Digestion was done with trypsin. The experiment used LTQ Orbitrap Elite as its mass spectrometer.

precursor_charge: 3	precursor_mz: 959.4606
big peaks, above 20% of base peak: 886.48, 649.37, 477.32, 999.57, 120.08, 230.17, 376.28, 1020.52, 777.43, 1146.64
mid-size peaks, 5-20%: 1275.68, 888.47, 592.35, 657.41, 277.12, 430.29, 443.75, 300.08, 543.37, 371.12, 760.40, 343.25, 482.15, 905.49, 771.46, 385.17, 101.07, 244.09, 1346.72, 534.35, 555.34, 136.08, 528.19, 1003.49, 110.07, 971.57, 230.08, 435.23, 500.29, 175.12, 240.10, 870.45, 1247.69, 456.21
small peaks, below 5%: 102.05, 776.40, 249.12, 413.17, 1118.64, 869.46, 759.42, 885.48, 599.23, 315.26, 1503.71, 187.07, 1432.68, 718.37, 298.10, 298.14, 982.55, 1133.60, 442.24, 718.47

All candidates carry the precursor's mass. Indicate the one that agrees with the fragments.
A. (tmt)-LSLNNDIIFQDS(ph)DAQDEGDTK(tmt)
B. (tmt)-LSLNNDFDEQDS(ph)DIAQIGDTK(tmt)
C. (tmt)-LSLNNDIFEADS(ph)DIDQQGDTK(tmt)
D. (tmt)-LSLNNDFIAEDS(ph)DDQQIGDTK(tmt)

C; (tmt)-LSLNNDIFEADS(ph)DIDQQGDTK(tmt).

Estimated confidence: 99%
Peak identities:
* 886.48 = b6
* 649.37 = y4
* 477.32 = y2
* 999.57 = b7
* 120.08 = imm(F)
* 230.17 = whole tag
* 376.28 = y1
* 1020.52 = y7
* 777.43 = y5
* 1146.64 = b8
* 1275.68 = b9
* 888.47 = y6-NH3
* 592.35 = y3
* 657.41 = b4
* 277.12 = internal FE
* 430.29 = b2
* 543.37 = b3
* 760.40 = y5-NH3
* 343.25 = b1
* 905.49 = y6
* 771.46 = b5
* 101.07 = imm(Q)
* 244.09 = internal DQ
* 1346.72 = b10
* 1003.49 = y7-NH3
* 971.57 = a7
* 230.08 = internal ND
* 870.45 = b6-NH3 13C
* 1247.69 = a9
* 102.05 = imm(E)
* 249.12 = internal FE-CO
* 1118.64 = a8
* 869.46 = b6-NH3
* 759.42 = y5-H2O
* 315.26 = a1
* 1503.71 = y12-H3PO4
* 187.07 = internal AD
* 1432.68 = y11-H3PO4
* 982.55 = b7-NH3
* 1133.60 = y8